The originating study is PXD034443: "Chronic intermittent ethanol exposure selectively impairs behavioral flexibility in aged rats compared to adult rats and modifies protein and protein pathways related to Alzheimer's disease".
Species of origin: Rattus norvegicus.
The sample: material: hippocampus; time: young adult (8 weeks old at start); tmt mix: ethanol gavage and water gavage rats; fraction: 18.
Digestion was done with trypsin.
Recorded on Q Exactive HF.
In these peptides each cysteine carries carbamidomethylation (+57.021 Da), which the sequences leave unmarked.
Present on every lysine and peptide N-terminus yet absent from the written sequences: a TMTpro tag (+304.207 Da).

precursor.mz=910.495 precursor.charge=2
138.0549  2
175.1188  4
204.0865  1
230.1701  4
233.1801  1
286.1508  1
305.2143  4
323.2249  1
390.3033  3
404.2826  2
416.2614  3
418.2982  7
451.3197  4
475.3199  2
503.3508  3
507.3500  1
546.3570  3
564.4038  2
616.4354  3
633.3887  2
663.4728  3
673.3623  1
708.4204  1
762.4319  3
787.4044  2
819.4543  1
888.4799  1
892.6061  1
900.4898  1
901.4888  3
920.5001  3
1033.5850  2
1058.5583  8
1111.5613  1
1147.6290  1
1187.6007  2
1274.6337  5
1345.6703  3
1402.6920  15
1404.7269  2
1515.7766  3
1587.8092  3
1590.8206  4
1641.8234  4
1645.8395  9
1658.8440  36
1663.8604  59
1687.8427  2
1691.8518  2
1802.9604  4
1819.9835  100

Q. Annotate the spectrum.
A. y1 (175.1188); y2-NH3 (286.1508); intact tag (305.2143); a1 (390.3033); y3 (416.2614); b1 (418.2982); b2 (475.3199); b3 (546.3570); b4 (633.3887); y5 (673.3623); b5 (762.4319); y6 (787.4044); b6 (819.4543); y7 (900.4898); prec-H2O++ (901.4888); b7 (920.5001); b8 (1033.5850); y9 (1058.5583); b9 (1147.6290); y10 (1187.6007); y11 (1274.6337); y12 (1345.6703); y13 (1402.6920); b11 (1404.7269); prec (1819.9835)

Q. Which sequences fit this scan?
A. LGASEGTINQEIQR - 99%

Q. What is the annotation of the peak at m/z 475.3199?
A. You are looking at b2 at m/z 475.3199, which corresponds to the first 2 residues (LG), charge 1+.

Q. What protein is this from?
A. Bridge-like lipid transfer protein family member 1 (Bltp1, F1LVK0), residues 3609 to 3622 (shared; other genes: 1).

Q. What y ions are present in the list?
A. y1, y3, y5, y6, y7, y9, y10, y11, y12 and y13.